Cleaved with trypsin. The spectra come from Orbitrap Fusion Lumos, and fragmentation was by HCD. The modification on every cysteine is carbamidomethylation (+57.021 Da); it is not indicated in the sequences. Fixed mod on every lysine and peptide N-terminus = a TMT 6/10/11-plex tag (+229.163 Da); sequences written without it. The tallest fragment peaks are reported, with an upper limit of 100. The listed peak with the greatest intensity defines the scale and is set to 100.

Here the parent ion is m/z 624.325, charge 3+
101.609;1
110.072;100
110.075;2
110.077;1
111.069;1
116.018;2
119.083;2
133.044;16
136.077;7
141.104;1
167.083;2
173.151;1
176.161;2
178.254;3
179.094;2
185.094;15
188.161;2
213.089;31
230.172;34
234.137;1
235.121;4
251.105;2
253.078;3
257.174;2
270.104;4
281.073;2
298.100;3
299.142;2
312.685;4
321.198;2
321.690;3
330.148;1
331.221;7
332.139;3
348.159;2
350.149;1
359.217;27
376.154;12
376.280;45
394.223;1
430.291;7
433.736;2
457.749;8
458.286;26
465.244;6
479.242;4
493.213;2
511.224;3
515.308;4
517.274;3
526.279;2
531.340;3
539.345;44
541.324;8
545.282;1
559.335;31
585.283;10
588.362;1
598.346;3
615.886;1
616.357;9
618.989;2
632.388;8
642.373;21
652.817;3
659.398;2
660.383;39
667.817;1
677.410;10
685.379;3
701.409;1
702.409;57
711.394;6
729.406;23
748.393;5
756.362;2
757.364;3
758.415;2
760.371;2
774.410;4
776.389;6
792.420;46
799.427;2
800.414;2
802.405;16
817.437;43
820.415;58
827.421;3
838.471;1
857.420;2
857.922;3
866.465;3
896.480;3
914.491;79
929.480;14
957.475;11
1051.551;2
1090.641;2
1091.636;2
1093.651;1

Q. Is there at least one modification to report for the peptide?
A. Modifications to report: none.

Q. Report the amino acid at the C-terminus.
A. K, that is, lysine.

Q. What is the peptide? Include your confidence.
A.
  EVTTCHPDYYK [secure]

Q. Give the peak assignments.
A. 376.280: y1; 539.345: y2; 702.409: y3; 817.437: y4; 914.491: y5; 457.749: y5++; 1051.551: y6; 526.279: y6++; 359.217: b1; 458.286: b2; 559.335: b3; 660.383: b4; 820.415: b5; 957.475: b6; 479.242: b6++; 585.283: b8++; 685.379: y3-NH3; 799.427: y4-H2O; 800.414: y4-NH3; 896.480: y5-H2O; 517.274: y6-H2O++; 541.324: b3-H2O; 642.373: b4-H2O; 802.405: b5-H2O; 331.221: a1; 430.291: a2; 531.340: a3; 632.388: a4; 792.420: a5; 929.480: a6; 185.094: internal-PD-CO; 213.089: internal-PD; 235.121: internal-HP; 270.104: internal-CH-CO; 298.100: internal-CH; 350.149: internal-HPD; 376.154: internal-PDY; 110.072: imm(H); 133.044: imm(C(cam)); 136.077: imm(Y); 230.172: intact tag

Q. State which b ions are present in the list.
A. b1, b2, b3, b4, b5, b6 and b8.

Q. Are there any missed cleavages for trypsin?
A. It has none.